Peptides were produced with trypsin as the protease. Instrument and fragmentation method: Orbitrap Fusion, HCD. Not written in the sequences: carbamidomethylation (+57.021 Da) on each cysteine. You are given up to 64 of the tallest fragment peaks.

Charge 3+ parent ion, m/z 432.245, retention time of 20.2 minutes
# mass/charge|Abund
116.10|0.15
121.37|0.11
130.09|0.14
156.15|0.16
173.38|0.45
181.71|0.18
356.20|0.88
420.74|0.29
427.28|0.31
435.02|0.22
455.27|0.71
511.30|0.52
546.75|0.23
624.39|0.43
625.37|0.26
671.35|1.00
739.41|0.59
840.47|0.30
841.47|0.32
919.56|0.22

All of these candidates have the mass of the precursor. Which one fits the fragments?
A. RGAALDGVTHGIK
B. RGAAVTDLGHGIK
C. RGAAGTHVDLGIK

Candidate B.

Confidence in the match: very strong, 99%
Explained peaks:
511.30 → y5
624.39 → y6
739.41 → y7
840.47 → y8
420.74 → y8(2+)
356.20 → b4
455.27 → b5
671.35 → b7
841.47 → b9
130.09 → y1-NH3
427.28 → a5